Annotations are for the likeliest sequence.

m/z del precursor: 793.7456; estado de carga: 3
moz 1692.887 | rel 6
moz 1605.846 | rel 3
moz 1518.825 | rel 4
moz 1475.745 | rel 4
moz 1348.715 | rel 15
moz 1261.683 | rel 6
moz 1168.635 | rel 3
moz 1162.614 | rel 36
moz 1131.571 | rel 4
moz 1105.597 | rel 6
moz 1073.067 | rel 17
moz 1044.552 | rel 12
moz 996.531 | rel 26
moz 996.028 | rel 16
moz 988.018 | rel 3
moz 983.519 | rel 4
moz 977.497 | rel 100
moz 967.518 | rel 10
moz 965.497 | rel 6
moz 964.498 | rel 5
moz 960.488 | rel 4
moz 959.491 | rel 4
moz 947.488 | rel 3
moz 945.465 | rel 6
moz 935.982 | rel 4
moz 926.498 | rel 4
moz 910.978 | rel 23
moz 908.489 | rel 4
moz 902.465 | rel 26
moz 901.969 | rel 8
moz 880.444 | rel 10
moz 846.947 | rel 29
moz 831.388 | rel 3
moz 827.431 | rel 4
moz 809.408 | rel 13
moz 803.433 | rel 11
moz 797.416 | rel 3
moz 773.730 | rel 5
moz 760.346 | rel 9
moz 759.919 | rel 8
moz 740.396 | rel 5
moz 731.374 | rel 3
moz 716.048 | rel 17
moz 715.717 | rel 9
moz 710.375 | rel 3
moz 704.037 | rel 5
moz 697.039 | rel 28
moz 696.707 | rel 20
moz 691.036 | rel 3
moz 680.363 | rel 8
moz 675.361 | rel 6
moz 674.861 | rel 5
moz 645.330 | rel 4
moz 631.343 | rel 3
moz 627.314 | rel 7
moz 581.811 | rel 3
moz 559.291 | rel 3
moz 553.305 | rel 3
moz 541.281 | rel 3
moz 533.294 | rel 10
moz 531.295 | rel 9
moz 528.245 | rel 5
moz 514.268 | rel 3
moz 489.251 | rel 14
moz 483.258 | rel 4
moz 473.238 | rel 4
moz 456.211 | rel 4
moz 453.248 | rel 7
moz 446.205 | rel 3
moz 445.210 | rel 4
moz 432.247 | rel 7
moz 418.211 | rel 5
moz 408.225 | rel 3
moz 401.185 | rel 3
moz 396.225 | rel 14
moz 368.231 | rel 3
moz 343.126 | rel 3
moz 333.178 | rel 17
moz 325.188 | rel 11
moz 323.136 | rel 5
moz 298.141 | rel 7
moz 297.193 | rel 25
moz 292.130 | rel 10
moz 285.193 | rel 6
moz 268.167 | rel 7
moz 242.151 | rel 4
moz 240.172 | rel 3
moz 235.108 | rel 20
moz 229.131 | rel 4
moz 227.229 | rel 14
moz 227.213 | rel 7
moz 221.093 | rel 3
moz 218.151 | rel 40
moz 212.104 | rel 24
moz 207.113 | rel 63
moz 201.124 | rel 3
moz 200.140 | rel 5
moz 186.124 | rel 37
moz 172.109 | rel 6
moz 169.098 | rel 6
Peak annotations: [(169.098, "internal PA"), (186.124, "internal GK"), (200.140, "y2-H2O"), (201.124, "y2-NH3"), (207.113, "a2"), (212.104, "internal GPG"), (218.151, "y2"), (221.093, "internal YG"), (235.108, "b2"), (242.151, "internal LQ"), (268.167, "internal PGL"), (285.193, "internal VGK"), (292.130, "b3"), (297.193, "internal KPA"), (298.141, "internal PAE"), (325.188, "internal GPGL"), (333.178, "y3"), (396.225, "internal PGLQ"), (418.211, "a5"), (432.247, "y4"), (445.210, "internal PAEF"), (446.205, "b5"), (483.258, "internal PGLQS"), (489.251, "y9^2"), (531.295, "a6"), (533.294, "y5"), (541.281, "b6-H2O"), (553.305, "y10^2"), (559.291, "b6"), (581.811, "y11^2"), (631.343, "y12^2"), (645.330, "internal PAEFTV"), (674.861, "y13^2"), (675.361, "y13^2 isotope"), (680.363, "y6"), (696.707, "y21^3"), (697.039, "y21^3 isotope"), (715.717, "y22^3"), (716.048, "y22^3 isotope"), (759.919, "y15^2"), (803.433, "y16^2"), (809.408, "y7"), (846.947, "y17^2"), (880.444, "y8"), (901.969, "y18-H2O^2"), (902.465, "y18-NH3^2"), (910.978, "y18^2"), (959.491, "y9-H2O"), (960.488, "y9-H2O isotope"), (965.497, "b20-H2O^2"), (967.518, "y19^2"), (977.497, "y9"), (996.028, "y20^2"), (996.531, "y20^2 isotope"), (1044.552, "y21^2"), (1073.067, "y22^2"), (1105.597, "y10"), (1162.614, "y11"), (1261.683, "y12"), (1348.715, "y13"), (1518.825, "y15"), (1605.846, "y16"), (1692.887, "y17")]
Candidate: AYGPGLQSSGLSVGKPAEFTVDAK - high
Mods: none
Calculated monoisotopic mass: 2378.2118 Da
Cleavages seen: 20 of 23
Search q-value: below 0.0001
Organism: Danio rerio
Order not fixed by the main ion series: A1-Y2, G10-L11, A23-K24

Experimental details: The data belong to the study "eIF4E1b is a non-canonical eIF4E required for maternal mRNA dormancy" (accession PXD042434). The sample comes from Danio rerio. The peptides result from digestion with trypsin. Fragmentation was done with HCD.